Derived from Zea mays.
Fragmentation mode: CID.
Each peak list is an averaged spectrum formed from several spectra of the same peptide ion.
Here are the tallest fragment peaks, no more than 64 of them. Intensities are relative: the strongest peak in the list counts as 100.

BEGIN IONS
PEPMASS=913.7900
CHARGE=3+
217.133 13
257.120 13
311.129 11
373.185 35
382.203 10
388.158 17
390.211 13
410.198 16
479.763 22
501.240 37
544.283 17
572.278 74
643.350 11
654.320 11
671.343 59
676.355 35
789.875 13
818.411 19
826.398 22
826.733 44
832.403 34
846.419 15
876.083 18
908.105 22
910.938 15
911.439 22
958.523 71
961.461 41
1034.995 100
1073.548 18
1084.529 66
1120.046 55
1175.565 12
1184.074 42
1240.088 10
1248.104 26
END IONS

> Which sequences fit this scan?
IMQQAVFTELC(cam)TMLDPGKPSFTPK
Conf.: secure, 99%
Also possible: none found

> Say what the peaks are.
1034.995	y18 2+
572.278	b5
958.523	y9
1084.529	y19 2+
671.343	b6
1120.046	y20 2+
1184.074	y21 2+
961.461	y17 2+
501.240	b4
676.355	y6
373.185	b3
832.403	y22 3+
1248.104	y22 2+
908.105	parent-NH3 3+
479.763	y9 2+
911.439	y16 2+ 13C
818.411	b7
1073.548	y10
876.083	y23 3+
388.158	MQQ internal
544.283	a5
910.938	y16 2+
846.419	y15 2+
789.875	y14 2+
217.133	a2
257.120	QQ internal
1175.565	y21-NH3 2+
643.350	a6
654.320	b6-NH3